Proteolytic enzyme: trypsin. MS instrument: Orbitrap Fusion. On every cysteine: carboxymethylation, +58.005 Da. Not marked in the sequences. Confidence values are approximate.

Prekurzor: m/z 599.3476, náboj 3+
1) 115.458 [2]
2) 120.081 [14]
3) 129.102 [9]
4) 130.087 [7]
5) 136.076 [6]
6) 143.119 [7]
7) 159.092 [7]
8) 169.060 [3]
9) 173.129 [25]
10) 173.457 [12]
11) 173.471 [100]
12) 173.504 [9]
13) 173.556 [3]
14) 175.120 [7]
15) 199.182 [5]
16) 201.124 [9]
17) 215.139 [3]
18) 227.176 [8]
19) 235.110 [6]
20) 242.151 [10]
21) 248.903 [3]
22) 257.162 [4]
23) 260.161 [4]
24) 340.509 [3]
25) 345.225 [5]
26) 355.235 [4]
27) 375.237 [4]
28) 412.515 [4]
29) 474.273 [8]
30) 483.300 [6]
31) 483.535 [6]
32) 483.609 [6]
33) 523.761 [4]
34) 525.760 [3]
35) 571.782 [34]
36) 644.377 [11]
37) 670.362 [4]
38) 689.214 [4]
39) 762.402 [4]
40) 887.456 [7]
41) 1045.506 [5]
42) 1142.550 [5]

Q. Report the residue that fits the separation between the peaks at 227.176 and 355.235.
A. The two peaks differ by 128.059; this matches glutamine (Q), residue mass 128.059.

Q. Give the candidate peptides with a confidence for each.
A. ILQQLVTLNEGIEAVR
Conf.: very strong
Other candidates: nothing close

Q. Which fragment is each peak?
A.
y1	175.120
y3	345.225
y4	474.273
y6	644.377
y8	887.456
b2	227.176
b3	355.235
b4	483.300
y2-NH3	257.162
a2	199.182